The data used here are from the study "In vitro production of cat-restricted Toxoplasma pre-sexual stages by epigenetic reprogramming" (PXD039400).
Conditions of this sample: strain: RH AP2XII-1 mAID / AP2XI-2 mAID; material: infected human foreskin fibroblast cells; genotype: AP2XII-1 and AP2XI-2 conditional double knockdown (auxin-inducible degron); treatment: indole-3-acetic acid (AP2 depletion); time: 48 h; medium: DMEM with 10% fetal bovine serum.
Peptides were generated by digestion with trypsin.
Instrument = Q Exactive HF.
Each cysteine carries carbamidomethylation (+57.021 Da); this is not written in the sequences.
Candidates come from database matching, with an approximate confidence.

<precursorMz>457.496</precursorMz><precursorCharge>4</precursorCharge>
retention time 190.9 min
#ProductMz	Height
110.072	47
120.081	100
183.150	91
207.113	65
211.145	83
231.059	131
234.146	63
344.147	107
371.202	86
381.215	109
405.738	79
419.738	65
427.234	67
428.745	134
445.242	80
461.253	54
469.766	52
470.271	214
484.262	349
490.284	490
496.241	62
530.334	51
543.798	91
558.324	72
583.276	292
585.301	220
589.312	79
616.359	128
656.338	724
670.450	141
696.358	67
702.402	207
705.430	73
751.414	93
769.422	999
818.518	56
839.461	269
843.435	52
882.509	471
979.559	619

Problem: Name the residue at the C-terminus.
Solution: The residue is lysine (K).

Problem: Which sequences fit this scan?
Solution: QLVHQIHQFLSDFSK (secure)

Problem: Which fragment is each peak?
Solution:
mz,ion
234.15,y2
381.22,y3
496.24,y4
583.28,y5
696.36,y6
843.44,y7
428.75,b7++
461.25,b4-NH3
589.31,b5-NH3
702.40,b6-NH3
839.46,b7-NH3
419.74,b7-H2O++
484.26,b8-NH3++
110.07,Imm-H
120.08,Imm-F

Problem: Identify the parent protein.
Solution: peptidylprolyl isomerase (BN1205_099250, B6K996, Toxoplasma gondii), residues 564 to 578.